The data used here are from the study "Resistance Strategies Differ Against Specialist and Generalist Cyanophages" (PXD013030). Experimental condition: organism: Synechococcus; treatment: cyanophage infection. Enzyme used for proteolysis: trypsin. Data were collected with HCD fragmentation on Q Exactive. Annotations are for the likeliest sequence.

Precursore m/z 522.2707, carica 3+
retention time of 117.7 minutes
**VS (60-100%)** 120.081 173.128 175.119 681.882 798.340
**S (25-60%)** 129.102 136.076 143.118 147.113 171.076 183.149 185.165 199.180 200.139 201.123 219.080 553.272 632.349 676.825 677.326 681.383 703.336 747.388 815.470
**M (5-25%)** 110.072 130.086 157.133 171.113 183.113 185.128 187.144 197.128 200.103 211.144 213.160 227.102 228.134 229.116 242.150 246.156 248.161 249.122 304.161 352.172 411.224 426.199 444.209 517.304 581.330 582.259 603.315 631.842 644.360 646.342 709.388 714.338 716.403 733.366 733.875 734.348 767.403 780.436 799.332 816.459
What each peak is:
| m/z | ion |
|---|---|
| 147.11 | y_1 |
| 248.16 | y_2 |
| 411.22 | y_3 |
| 581.33 | y_5 |
| 709.39 | y_6 |
| 444.21 | b_4 |
| 714.34 | b_7 |
| 129.10 | y_1-H2O |
| 130.09 | y_1-NH3 |
| 426.20 | b_4-H2O |
| 136.08 | Imm-Y |
Likeliest peptide: [Carbamidomethyl]-ADSLVNGAAQAVYTK
Conf.: 65%
Also possible: AD[Carbamidomethyl]SLVNGAAQAVYTK (prob. 5%); something unlisted (prob. 30%)
The site of the modification is ambiguous.
Observed mass: 1563.790 Da